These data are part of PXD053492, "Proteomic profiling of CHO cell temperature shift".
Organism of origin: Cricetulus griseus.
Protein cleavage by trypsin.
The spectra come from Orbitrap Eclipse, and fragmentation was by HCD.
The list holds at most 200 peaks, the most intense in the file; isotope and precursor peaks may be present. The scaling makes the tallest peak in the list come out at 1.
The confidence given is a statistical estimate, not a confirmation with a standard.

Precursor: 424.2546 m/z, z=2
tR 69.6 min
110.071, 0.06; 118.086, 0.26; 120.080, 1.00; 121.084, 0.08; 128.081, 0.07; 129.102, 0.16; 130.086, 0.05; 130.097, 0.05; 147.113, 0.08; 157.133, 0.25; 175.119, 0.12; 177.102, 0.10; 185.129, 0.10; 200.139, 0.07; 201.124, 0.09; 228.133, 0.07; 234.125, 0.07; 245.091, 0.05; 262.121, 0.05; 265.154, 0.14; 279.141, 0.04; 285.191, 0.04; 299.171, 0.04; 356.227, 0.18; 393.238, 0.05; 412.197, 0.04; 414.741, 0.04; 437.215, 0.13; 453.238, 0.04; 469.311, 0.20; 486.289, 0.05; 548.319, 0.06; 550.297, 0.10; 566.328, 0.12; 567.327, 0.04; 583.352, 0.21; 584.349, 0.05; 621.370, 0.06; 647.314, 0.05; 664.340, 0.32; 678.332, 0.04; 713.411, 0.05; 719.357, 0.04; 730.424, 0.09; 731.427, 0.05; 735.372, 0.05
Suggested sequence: KGVAINFV - 98%
Modifications: none
Chemical formula: C40H66N10O10
Theoretical neutral mass: 846.4963 Da
Matched intensity: 58%
Observed mass: 846.495 Da
Stretches of unproven order: K1-V3
Fragment annotation: 118.086 = y1 | 265.154 = y2 | 285.191 = b3 | 356.227 = b4 | 469.311 = b5 | 583.352 = b6 | 730.424 = b7 | 566.328 = b6-NH3 | 157.133 = int AI-CO | 185.129 = int AI | 200.139 = int IN-CO | 228.133 = int IN | 299.171 = int AIN | 120.080 = imm. F | 121.084 = imm. F+i | 567.327 = b6-NH3+i | 731.427 = b7+i